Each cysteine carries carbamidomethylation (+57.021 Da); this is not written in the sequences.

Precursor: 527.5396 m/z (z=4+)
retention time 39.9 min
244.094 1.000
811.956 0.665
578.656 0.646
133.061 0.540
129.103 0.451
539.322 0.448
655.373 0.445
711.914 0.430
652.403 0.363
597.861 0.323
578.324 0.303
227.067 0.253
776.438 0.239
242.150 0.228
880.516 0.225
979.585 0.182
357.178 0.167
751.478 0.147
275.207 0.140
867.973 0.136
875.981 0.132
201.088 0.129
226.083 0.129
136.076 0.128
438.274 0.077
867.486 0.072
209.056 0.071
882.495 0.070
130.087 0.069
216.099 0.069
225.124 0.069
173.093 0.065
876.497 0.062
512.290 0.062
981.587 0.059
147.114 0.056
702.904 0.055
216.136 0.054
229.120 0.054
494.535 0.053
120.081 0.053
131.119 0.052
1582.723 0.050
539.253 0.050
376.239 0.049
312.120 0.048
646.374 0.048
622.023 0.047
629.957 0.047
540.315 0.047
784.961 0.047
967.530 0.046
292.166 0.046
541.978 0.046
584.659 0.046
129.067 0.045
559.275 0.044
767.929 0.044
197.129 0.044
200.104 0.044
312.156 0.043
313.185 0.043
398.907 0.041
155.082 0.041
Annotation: 147.11 (y1 +K) | 275.21 (y2 +K) | 438.27 (y3 +Y) | 539.32 (y4 +T) | 652.40 (y5 +L) | 751.48 (y6 +V) | 376.24 (y6^2) | 880.52 (y7 +E) | 979.59 (y8 +V) | 597.86 (y10^2 +SK) | 398.91 (y10^3) | 655.37 (y11^2 +D) | 711.91 (y12^2 +L) | 776.44 (y13^2 +E) | 811.96 (y14^2 +A) | 875.98 (y15^2 +Q) | 622.02 (y16^3 +I) | 244.09 (b2 +DQ) | 357.18 (b3 +I) | 129.10 (y1-18) | 130.09 (y1-17) | 646.37 (y11-18^2) | 702.90 (y12-18^2) | 767.93 (y13-17^2) | 226.08 (b2-18) | 227.07 (b2-17) | 539.25 (b5-17) | 216.10 (a2) | 173.09 (internal AE-28) | 200.10 (internal QA) | 201.09 (internal AE) | 216.14 (internal SK) | 229.12 (internal LD) | 242.15 (internal QI) | 292.17 (internal YK) | 136.08 (immonium Y)
Possible sequences:
  DQIQAELDSKVEVLTYKK (99%)
Mass error: +4.0 ppm | Bonds covered: 15 of 17 | Protein's organism: Homo sapiens | Observed mass: 2106.129 Da

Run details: Sample origin: Homo sapiens. Enzymatic digestion was performed using trypsin. How were the ions fragmented? By HCD.